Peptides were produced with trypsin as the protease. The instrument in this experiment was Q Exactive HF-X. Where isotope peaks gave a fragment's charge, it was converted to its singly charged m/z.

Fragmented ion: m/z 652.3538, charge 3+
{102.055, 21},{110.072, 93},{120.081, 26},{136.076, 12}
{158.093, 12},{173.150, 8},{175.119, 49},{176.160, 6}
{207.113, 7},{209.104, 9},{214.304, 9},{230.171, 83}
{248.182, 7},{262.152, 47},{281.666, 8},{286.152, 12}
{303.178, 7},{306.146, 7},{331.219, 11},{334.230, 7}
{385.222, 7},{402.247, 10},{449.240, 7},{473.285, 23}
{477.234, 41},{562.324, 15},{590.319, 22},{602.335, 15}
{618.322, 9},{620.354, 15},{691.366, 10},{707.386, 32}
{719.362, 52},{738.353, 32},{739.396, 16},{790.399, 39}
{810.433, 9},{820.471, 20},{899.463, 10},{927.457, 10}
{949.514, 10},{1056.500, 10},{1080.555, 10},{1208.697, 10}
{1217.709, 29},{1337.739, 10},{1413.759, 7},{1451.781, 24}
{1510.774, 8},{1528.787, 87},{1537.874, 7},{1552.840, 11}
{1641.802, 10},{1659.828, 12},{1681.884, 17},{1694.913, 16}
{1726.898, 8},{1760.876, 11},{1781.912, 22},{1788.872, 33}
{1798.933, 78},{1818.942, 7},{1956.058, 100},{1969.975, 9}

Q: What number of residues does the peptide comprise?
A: Number of residues: 12.

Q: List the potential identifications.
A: [TMT6plex]-TYEDIK[TMT6plex]ENLESR
Probability correct: 0.99
Competing matches: n/a

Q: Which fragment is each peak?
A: 175.12 y1, 262.15 y2, 618.32 y5, 1217.71 y8, 331.22 b1, 738.35 b4, 1208.70 b6, 1337.74 b7, 1451.78 b8, 158.09 y1-NH3, 102.06 E immonium, 136.08 Y immonium, 230.17 whole tag

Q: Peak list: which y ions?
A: y1, y2, y5 and y8.

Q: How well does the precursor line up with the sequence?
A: The calculated m/z is 652.3544, so the error is -0.9 ppm.